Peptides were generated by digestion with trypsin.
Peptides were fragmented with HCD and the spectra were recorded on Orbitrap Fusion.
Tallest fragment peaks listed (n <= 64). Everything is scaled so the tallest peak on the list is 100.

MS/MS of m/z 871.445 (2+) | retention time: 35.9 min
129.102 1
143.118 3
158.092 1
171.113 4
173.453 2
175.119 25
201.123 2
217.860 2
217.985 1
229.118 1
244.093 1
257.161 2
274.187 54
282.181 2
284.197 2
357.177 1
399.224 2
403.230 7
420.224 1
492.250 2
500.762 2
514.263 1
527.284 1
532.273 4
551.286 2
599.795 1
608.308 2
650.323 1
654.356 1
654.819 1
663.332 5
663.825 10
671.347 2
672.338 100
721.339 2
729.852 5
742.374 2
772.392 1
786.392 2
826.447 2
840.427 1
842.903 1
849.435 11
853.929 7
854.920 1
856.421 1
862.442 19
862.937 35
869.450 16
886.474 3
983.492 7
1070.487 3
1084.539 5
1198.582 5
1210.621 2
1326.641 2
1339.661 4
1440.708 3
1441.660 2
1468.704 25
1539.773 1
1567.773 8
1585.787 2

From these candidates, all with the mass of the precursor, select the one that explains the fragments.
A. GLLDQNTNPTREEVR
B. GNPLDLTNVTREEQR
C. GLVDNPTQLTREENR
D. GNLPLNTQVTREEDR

Option A: GLLDQNTNPTREEVR. The number of matched b and y ions is 21 for A, 2 for B, 4 for C and 2 for D.

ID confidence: 99%
Labelled peaks: y11++ 672.338 | y2 274.187 | parent-NH3++ 862.937 | b13 1468.704 | y1 175.119 | parent-H2O++ 862.442 | y7-NH3 869.450 | y11-NH3++ 663.825 | b14 1567.773 | y3 403.230 | y8-NH3 983.492 | y12++ 729.852 | y9-NH3 1084.539 | y10-NH3 1198.582 | y11-H2O++ 663.332 | y4 532.273 | b12 1339.661 | b2 171.113 | a2 143.118 | y7 886.474 | a13 1440.708 | y2-NH3 257.161 | y13++ 786.392 | b3 284.197 | y12-NH3 1441.660 | b11 1210.621 | y10++ 608.308 | b4 399.224 | y12-NH3++ 721.339 | y8++ 500.762 | y5-NH3 671.347 | y9++ 551.286 | y11-NH3 1326.641 | y8-NH3++ 492.250 | int. LD-CO 201.123 | b7 742.374 | y10-NH3++ 599.795 | a14 1539.773 | y6-NH3 772.392 | b5 527.284 | y1-NH3 158.092 | int. LDQ 357.177 | int. LD 229.118 | int. DQ 244.093 | b8 856.421 | y4-H2O 514.263